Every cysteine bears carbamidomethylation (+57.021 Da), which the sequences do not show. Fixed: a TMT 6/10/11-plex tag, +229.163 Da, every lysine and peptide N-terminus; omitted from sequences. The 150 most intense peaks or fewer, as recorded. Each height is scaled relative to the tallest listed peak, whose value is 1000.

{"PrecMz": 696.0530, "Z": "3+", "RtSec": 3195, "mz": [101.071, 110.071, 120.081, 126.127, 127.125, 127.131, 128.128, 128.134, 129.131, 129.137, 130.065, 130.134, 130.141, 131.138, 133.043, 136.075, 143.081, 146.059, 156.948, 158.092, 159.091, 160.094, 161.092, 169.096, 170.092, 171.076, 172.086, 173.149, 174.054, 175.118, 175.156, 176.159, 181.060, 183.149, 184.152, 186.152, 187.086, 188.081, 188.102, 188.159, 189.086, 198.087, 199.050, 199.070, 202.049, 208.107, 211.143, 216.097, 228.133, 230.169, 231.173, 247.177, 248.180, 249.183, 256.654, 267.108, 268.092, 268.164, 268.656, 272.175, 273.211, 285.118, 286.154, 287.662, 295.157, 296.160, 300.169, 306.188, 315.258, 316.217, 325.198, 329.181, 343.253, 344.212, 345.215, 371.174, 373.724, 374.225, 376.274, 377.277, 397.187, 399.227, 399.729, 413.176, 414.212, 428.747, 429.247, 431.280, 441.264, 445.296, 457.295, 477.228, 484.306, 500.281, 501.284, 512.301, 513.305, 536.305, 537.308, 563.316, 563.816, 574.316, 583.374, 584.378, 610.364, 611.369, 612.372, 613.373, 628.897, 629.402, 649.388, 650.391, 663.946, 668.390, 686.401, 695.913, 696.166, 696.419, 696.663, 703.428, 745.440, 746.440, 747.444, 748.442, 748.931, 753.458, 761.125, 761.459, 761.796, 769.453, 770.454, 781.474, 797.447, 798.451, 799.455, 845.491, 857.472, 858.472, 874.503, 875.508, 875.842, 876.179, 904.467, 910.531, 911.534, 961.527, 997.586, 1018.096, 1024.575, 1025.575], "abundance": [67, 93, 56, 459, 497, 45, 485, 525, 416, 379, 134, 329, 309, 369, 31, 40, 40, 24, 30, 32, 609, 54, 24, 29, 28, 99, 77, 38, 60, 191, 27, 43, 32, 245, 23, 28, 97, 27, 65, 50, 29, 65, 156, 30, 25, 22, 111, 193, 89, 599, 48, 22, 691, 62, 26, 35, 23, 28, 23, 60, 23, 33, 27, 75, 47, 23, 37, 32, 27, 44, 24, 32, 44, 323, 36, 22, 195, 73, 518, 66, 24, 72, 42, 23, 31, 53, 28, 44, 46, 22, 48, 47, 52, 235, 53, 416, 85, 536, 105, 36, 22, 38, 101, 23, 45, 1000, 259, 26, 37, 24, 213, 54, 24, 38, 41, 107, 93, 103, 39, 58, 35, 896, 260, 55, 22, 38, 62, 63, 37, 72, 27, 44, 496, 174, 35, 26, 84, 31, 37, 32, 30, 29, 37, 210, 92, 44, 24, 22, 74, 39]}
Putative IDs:
#1 NPAVWLNTSQPLCK	high
Mods: only the fixed ones
Molecular formula: C88[13C]8H154N22[15N]2O25S
Precursor mass error: -3.6 ppm
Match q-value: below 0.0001
Species: Mus musculus
Neutral mass: 2085.137 Da
Order not fixed by the main ion series: none
Annotation: 101.071 is Imm-Q, 126.127 is tag reporter, 127.125 is tag reporter, 127.131 is tag reporter, 128.128 is tag reporter, 128.134 is tag reporter, 129.131 is tag reporter, 129.137 is tag reporter, 130.134 is tag reporter, 130.141 is tag reporter, 131.138 is tag reporter, 133.043 is Imm-C(cam), 159.091 is Imm-W, 160.094 is Imm-W iso1, 161.092 is int(TS-CO), 169.096 is int(PA), 171.076 is int(TS-H2O), 183.149 is int(PL-CO), 184.152 is int(PL-CO) iso1, 188.102 is int(NT-CO), 189.086 is int(TS), 198.087 is int(NT-H2O), 211.143 is int(PL), 216.097 is int(NT), 228.133 is int(LN), 230.169 is intact tag, 231.173 is intact tag iso1, 268.164 is int(PAV), 268.656 is y2^2, 272.175 is int(WL-CO), 286.154 is int(VW), 300.169 is int(WL), 316.217 is a1, 325.198 is y3^2, 329.181 is int(LNT), 344.212 is b1, 345.215 is b1 iso1, 371.174 is int(PLC), 373.724 is y4^2, 374.225 is y4^2 iso1, 376.274 is y1, 377.277 is y1 iso1, 414.212 is int(WLN), 441.264 is b2, 484.306 is a3, 512.301 is b3, 513.305 is b3 iso1, 536.305 is y2, 537.308 is y2 iso1, 583.374 is a4, 584.378 is a4 iso1, 611.369 is b4, 612.372 is b4 iso1, 613.373 is b4 iso2, 649.388 is y3, 650.391 is y3 iso1, 746.440 is y4, 747.444 is y4 iso1, 748.442 is y4 iso2, 769.453 is a5, 770.454 is a5 iso1, 797.447 is b5, 798.451 is b5 iso1, 799.455 is b5 iso2, 857.472 is y5-NH3, 858.472 is y5-NH3 iso1, 874.503 is y5, 875.508 is y5 iso1, 910.531 is b6, 911.534 is b6 iso1, 961.527 is y6, 1024.575 is b7, 1025.575 is b7 iso1

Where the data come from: Species sampled: Mus musculus. Conditions of this sample: material: CD4+ T cell blasts; extract: streptavidin affinity purification; mixed: p110δ-AviTag vs control pull-down, unstimulated vs TCR-stimulated. The proteins had been digested by trypsin. Tandem mass spectra were obtained on Q Exactive Plus by means of HCD fragmentation.